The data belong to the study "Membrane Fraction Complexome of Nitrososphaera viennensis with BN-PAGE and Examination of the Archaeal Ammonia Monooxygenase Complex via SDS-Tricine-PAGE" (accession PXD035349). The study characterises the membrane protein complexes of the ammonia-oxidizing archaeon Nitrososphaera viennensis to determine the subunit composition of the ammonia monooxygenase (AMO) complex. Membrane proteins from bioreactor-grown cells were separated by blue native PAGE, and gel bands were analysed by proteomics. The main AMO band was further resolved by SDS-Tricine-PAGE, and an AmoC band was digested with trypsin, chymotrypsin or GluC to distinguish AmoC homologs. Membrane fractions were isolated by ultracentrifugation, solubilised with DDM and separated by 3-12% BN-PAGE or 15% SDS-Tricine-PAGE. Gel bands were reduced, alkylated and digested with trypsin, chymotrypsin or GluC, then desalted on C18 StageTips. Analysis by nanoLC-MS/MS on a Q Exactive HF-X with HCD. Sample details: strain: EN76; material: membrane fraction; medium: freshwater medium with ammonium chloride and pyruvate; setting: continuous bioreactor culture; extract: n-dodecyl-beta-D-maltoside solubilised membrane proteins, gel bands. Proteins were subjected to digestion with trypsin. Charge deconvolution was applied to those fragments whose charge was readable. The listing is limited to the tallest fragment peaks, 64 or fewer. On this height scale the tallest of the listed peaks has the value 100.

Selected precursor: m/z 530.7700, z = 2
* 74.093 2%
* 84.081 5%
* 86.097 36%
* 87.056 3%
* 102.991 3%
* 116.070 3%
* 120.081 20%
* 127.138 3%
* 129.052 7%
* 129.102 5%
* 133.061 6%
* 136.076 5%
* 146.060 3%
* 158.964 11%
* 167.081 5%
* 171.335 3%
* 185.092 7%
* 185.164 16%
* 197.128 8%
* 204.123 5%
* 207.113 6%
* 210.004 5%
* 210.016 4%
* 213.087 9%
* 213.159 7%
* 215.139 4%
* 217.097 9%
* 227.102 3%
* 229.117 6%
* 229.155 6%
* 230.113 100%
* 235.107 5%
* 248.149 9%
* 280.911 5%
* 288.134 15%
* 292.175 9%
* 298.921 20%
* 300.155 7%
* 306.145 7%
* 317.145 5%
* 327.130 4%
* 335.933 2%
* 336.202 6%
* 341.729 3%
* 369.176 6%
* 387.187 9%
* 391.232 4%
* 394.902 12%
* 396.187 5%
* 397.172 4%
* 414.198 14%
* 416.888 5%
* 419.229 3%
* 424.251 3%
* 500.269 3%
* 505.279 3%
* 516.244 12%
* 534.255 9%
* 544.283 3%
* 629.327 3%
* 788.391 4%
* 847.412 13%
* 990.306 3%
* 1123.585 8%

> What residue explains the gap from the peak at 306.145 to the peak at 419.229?
The distance between the peaks is 113.084, which fits the residue mass of leucine or isoleucine (L/I), 113.084.

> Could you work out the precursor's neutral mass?
1059.525 Da, from (m/z − 1.00728) × 2.

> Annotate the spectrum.
133.061 [y1], 230.113 [y2], 317.145 [y3], 414.198 [y4], 235.107 [b2], 306.145 [b3], 419.229 [b4], 534.255 [b5], 213.087 [y2-NH3], 396.187 [y4-H2O], 397.172 [y4-NH3], 217.097 [b2-H2O], 288.134 [b3-H2O], 516.244 [b5-H2O], 629.327 [b6-H2O], 207.113 [a2], 391.232 [a4], 167.081 [PS-H2O internal], 185.092 [PS internal], 229.117 [ID internal], 300.155 [AID internal], 387.187 [SAID internal], 86.097 [immonium L/I], 87.056 [immonium N], 120.081 [immonium F]

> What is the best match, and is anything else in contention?
FSAIDIPSPN
How sure: 99%

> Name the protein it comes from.
Copper resistance protein CopC/CopD (NVIE_014310, A0A060HR63), residues 748 to 757.

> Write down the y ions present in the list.
y1, y2, y3 and y4.

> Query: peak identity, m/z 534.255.
The signal at m/z 534.255 is annotated b5: the first 5 residues (FSAID), charge 1+.